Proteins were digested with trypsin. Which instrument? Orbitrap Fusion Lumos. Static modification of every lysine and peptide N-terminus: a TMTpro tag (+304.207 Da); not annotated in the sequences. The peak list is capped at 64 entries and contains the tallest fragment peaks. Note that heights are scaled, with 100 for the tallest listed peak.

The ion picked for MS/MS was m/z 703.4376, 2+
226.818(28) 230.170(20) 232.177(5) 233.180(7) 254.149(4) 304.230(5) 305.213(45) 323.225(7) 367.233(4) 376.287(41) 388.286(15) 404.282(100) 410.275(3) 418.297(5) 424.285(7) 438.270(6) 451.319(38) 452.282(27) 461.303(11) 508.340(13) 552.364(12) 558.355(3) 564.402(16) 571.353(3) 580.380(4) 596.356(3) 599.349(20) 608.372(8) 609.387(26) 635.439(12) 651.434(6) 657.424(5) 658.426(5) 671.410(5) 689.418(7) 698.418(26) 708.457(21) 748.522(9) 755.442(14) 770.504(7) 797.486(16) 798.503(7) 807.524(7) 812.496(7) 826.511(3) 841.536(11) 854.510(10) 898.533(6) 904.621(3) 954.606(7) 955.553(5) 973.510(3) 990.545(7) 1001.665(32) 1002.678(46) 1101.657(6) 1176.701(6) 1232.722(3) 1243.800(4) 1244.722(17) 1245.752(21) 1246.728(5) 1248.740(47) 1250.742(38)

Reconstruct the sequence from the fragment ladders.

Precursor m/z 703.4376, charge 2+, neutral mass 1404.861 Da.

y ladder as read from the C-terminus, with water plus a proton (19.018) as the base:
y1 451.319: +432.301 = K(+304.21)
y2 508.340: +57.021 = G
y3 609.387: +101.047 = T
y4 708.457: +99.070 = V
y5 807.524: +99.067 = V
MH+ - last y ion: 598.34 = perhaps F + F, after taking off the terminal +304.21

b series, N-terminal end first, starting from the mass of a proton (1.007):
b1 452.282: +451.275 = F with the terminal +304.21
b2 599.349: +147.067 = F
b3 698.418: +99.069 = V
b4 797.486: +99.068 = V
b5 898.533: +101.047 = T
b6 955.553: +57.020 = G
The last b ion falls 432.30 short of MH+ minus water, which corresponds to K(+304.21)

Peptide matched to the spectrum: FFVVTGK, computed mass 1404.863 Da.

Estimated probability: 99%
Fragment ions: [(305.213, "intact tag"), (451.319, "y1"), (452.282, "b1"), (609.387, "y3"), (698.418, "b3"), (708.457, "y4"), (599.349, "b2"), (797.486, "b4"), (508.340, "y2"), (807.524, "y5"), (424.285, "a1"), (898.533, "b5"), (955.553, "b6"), (571.353, "a2")]
Looks chimeric with: VPGVLALK (2+), giving b3 558.355, y2 564.402, y3 635.439, b4 657.424, y4 748.522, b5 770.504, y7 1001.665